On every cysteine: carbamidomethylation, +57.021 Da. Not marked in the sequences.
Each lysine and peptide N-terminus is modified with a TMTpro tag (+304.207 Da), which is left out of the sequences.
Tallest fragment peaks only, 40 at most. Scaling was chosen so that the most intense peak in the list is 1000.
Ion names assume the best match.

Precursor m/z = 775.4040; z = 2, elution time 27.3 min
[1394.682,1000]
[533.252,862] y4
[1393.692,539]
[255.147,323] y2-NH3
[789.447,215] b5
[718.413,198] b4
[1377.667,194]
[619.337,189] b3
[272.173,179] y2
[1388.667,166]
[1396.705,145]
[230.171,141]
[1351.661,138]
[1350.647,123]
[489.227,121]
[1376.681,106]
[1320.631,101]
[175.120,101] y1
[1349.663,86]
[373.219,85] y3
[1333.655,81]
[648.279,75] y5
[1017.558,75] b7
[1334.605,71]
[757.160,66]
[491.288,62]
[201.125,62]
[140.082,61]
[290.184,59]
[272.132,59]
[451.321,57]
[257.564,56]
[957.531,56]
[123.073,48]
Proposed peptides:
1) GEQVALDCTPR 99%
Precursor mass error: +2.8 ppm; Intensity explained: 39%; Bond coverage: 8 of 10; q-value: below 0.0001; Source protein: Basal cell adhesion molecule (Bcam, Q9R069); Position in protein: 40-50; Species: Mus musculus; Order not shown by the fragments: G1-Q3

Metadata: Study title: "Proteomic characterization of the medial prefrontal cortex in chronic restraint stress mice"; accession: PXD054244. This sample is of Mus musculus origin. Recorded for this sample: material: medial prefrontal cortex. Enzyme used for proteolysis: trypsin. Instrument: Orbitrap Fusion Lumos.